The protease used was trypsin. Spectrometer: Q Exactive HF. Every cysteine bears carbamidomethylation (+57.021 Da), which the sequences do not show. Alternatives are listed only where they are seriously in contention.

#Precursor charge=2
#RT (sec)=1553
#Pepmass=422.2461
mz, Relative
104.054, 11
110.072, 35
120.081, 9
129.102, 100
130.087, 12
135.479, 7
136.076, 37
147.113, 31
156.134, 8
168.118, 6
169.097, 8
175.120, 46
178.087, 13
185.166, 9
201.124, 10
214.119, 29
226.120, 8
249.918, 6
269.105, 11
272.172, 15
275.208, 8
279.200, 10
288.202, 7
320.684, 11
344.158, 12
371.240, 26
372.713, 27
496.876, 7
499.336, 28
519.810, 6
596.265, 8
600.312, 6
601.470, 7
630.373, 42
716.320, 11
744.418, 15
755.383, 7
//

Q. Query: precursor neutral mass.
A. 842.478 Da [(m/z − 1.00728) × 2].

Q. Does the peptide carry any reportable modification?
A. The answer is no.

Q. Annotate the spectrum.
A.
y1 +R: 175.120
y2 +P: 272.172
y3 +V: 371.240
y4 +K: 499.336
y5 +M: 630.373
y6 +N: 744.418
y6++: 372.713
b2 +VN: 214.119
M immonium: 104.054

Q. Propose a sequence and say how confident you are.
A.
1. VNMKVPR, probability 99%

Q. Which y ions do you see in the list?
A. y1, y2, y3, y4, y5 and y6.

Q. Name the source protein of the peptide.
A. Transmembrane protein 41B (TMEM41B, Q5BJD5), residues 84 to 90.

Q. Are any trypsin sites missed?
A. 1, namely after K4.

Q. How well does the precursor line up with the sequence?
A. theoretical_mz=422.2471; error=-2.4 ppm.